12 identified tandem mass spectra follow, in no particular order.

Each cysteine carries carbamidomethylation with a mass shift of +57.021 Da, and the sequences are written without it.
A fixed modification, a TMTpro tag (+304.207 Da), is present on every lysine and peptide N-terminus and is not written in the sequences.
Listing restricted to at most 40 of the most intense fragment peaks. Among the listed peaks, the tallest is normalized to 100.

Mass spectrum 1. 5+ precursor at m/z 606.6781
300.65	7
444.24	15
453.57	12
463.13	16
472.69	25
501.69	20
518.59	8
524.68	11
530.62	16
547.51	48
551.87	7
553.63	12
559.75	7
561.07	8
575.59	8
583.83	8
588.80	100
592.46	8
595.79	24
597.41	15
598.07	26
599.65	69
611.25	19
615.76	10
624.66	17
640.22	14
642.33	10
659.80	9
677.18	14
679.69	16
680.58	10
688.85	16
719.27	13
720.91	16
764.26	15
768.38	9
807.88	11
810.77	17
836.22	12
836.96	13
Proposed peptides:
1) SGQSSRGEQHGSSSGSSSSYGQHGSGSR (90%)
Explained intensity: 23%
Peak assignments:
mz,ion
300.65,y6++
463.13,y5+
518.59,y10++
547.51,b8++
559.75,b14+++
677.18,y14++
720.91,y15++
764.26,y16++
768.38,y8-NH3+ or b21+++
807.88,y17++
836.22,y18++

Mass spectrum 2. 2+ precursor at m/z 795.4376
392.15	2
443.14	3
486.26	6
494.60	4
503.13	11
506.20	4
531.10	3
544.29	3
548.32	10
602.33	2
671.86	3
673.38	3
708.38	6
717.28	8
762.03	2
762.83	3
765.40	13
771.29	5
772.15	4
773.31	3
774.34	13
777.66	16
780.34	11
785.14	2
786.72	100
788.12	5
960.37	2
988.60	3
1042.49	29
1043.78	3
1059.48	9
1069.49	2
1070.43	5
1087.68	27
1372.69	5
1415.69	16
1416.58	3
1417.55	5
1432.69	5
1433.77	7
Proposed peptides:
1) SRPAGGSAVPSSGR (99%)
Explained intensity: 59%
Peak assignments:
mz,ion
392.15,b1+
503.13,y5+
544.29,b9++
548.32,b2+
602.33,y6+
673.38,y7+
708.38,b13++
786.72,p-H2O++
988.60,b8+
1042.49,y12+
1069.49,b9-H2O+
1087.68,b9+
1415.69,b13+
1416.58,b13+ isotope

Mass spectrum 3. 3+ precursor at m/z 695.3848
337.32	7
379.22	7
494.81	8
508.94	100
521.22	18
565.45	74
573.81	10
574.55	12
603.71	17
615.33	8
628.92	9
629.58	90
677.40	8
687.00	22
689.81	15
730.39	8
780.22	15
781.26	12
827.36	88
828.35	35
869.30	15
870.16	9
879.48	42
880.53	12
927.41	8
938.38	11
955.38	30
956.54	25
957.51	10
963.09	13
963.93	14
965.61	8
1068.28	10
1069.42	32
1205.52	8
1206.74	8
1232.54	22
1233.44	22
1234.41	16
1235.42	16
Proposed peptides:
1) TTTTAVHIQPAQEQVR (90%)
Explained intensity: 59%
Peak assignments:
mz,ion
508.94,b7++
565.45,b8++
603.71,y10++
629.58,b9++
730.39,y6+
780.22,b5+
827.36,y7+
828.35,y7+ isotope
879.48,b6+
880.53,b6+ isotope
938.38,y8-NH3+
955.38,y8+
1205.52,y10+

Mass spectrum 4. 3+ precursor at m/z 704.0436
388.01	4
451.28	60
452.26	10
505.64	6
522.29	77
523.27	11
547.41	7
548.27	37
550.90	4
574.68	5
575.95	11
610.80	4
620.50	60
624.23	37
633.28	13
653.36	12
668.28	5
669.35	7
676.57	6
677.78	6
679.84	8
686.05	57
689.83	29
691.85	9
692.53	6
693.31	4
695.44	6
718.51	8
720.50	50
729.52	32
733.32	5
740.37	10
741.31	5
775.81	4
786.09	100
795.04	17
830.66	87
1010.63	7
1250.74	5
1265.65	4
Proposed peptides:
1) DTVFSGVTGAMSMAK (99%)
Explained intensity: 74%
Peak assignments:
mz,ion
451.28,y1+
452.26,y1+ isotope
522.29,y2+
523.27,y2+ isotope
547.41,b8-H2O++
550.90,y8++
575.95,b9-H2O++
620.50,b10++
653.36,y3+
686.05,b11++
720.50,b12-H2O++
729.52,b12++
740.37,y4+
741.31,y4+ isotope
786.09,b13-H2O++
795.04,b13++
830.66,b14++
1010.63,b7+

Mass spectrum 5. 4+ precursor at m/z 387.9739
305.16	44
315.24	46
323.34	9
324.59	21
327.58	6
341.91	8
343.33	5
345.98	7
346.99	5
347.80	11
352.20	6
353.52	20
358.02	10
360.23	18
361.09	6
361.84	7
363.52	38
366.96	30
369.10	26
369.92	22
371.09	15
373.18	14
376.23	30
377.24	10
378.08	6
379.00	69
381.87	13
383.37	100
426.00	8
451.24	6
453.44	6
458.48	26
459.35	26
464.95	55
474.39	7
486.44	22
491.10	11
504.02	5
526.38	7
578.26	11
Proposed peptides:
1) KPHSDGGSR (95%)
Explained intensity: 11%
Peak assignments:
mz,ion
376.23,y4+
377.24,y4+ isotope
486.44,b3++
491.10,y5+
578.26,y6+

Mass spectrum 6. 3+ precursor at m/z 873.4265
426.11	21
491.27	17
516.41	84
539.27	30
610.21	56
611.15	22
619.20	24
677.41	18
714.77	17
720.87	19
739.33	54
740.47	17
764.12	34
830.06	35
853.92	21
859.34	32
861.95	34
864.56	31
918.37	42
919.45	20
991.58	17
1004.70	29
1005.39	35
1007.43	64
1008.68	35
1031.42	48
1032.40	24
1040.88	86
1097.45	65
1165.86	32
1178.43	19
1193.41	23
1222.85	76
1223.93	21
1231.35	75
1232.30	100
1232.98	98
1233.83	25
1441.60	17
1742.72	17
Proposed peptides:
1) WQQGNIFSCSVMHEALHNR (99%)
Explained intensity: 57%
Peak assignments:
mz,ion
426.11,y3+
491.27,b1+
539.27,y4+
610.21,y5+
611.15,y5+ isotope
619.20,b2+
677.41,y11++
720.87,y12++
739.33,y6+
740.47,y6+ isotope
859.34,y7-NH3+
918.37,b5+
919.45,b5+ isotope
991.58,y17-H2O++
1005.39,b14++
1007.43,y8+
1031.42,b6+
1032.40,b6+ isotope
1040.88,b15++
1097.45,b16++
1165.86,b17++
1178.43,b7+
1193.41,y10+
1222.85,b18++
1742.72,b12+

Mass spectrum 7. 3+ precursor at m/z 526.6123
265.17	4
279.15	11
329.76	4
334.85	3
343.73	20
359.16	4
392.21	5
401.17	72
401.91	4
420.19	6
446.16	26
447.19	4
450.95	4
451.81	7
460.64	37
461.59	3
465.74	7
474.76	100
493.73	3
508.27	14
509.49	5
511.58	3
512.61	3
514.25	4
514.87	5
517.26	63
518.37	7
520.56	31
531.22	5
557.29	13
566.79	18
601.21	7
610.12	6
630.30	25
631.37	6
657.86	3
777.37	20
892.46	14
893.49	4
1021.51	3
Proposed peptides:
1) DHEDFLASLAR (99%)
Explained intensity: 81%
Peak assignments:
mz,ion
279.15,b2++
343.73,b3++
359.16,y3+
392.21,a1+
401.17,b4++
420.19,b1+
446.16,y4+
447.19,y4+ isotope
465.74,b5-H2O++
474.76,b5++
517.26,y5+
518.37,y5+ isotope
520.56,p-H2O+++
531.22,b6++
557.29,b2+
566.79,b7++
601.21,b8-H2O++
630.30,y6+
631.37,y6+ isotope
657.86,b9-H2O++
777.37,y7+
892.46,y8+
893.49,y8+ isotope
1021.51,y9+

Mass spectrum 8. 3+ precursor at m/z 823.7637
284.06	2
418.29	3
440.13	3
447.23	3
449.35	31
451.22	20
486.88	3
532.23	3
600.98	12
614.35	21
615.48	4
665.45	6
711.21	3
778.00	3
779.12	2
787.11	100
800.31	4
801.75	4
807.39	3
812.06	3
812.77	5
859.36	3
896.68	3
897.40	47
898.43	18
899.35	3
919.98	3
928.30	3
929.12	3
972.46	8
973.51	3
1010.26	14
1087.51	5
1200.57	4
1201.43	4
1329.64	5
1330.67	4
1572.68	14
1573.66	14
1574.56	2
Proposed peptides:
1) INPDDIDLENEPWYK (99%)
Explained intensity: 89%
Peak assignments:
mz,ion
418.29,b1+
449.35,y4++
451.22,y1+
532.23,b2+
600.98,b8++
614.35,y2+
615.48,y2+ isotope
665.45,b9++
778.00,b11-H2O++
787.11,b11++
800.31,y3+
859.36,b5+
897.40,y4+
898.43,y4+ isotope
928.30,b13++
972.46,b6+
973.51,b6+ isotope
1010.26,b14++
1087.51,b7+
1200.57,b8+
1201.43,b8+ isotope
1329.64,b9+
1330.67,b9+ isotope
1572.68,b11+
1573.66,b11+ isotope

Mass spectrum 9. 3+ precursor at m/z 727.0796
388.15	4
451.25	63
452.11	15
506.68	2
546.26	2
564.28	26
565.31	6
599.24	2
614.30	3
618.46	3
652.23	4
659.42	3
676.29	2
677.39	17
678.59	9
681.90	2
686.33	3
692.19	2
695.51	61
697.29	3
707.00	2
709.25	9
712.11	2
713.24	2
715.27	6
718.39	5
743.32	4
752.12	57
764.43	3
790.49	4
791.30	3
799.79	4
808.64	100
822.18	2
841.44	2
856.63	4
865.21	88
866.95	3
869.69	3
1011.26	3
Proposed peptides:
1) YDGGSQVTNYILLK (99%)
Explained intensity: 81%
Peak assignments:
mz,ion
451.25,y1+
452.11,y1+ isotope
564.28,y2+
659.42,y3-H2O+
677.39,y3+
695.51,b10++
697.29,b4+
752.12,b11++
790.49,y4+
808.64,b12++
865.21,b13++

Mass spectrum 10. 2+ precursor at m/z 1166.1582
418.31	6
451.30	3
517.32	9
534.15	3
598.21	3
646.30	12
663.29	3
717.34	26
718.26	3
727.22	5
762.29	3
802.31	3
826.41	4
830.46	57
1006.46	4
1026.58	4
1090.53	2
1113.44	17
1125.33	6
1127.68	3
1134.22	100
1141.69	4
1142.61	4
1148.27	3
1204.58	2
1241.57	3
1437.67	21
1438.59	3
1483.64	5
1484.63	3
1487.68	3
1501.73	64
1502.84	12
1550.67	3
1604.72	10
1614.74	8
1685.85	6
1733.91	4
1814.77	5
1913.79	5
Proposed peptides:
1) LVEALPYNTSLVEM[+15.9949]K (99%)
Explained intensity: 59%
Peak assignments:
mz,ion
418.31,b1+
451.30,y1+
517.32,b2+
598.21,y2+
646.30,b3+
717.34,b4+
718.26,b4+ isotope
727.22,y3+
826.41,y4+
830.46,b5+
1026.58,y6+
1090.53,b7+
1127.68,y7+
1204.58,b8+
1241.57,y8+
1483.64,y10-H2O+
1487.68,b11-H2O+
1501.73,y10+
1502.84,y10+ isotope
1604.72,b12+
1614.74,y11+
1685.85,y12+
1733.91,b13+
1814.77,y13+

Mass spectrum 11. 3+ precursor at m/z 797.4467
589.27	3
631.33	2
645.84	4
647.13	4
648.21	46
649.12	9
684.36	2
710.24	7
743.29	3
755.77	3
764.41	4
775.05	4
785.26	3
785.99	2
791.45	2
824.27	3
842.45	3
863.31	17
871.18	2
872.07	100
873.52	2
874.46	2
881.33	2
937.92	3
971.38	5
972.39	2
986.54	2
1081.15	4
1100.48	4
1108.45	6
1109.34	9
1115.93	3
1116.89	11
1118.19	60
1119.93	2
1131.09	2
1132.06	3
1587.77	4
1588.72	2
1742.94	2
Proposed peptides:
1) NNDPKLEEVNLNNIR (99%)
Explained intensity: 63%
Peak assignments:
mz,ion
589.27,b5++
631.33,b3-NH3+
645.84,b6++
648.21,b3+
649.12,b3+ isotope
710.24,b7++
743.29,y6+
775.05,b8++
824.27,b9++
842.45,y7+
863.31,y12-H2O++ or y12-NH3++
872.07,y12++
937.92,b11++
971.38,y8+
972.39,y8+ isotope
1100.48,y9+
1108.45,b14++
1742.94,y12+

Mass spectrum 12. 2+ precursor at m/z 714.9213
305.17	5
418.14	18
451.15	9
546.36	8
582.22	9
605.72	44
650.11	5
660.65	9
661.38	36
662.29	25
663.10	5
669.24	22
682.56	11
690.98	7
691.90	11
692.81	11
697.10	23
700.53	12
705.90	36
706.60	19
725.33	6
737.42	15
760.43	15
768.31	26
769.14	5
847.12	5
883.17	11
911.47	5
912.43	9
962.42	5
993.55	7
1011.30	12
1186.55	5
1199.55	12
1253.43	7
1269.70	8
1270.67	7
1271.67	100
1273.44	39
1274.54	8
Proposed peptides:
1) LQDVSMK (99%)
Explained intensity: 34%
Peak assignments:
mz,ion
418.14,b1+
451.15,y1+
546.36,b2+
582.22,y2+
661.38,b3+
669.24,y3+
705.90,p-H2O++
706.60,p-NH3++
760.43,b4+
768.31,y4+
769.14,y4+ isotope
1011.30,y6+

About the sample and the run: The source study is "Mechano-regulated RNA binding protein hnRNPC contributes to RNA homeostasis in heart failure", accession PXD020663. Species of origin: Homo sapiens. enzyme=trypsin. Acquisition: CID on Orbitrap Fusion Lumos. MS2 resolution: low (0.5 m/z tolerance).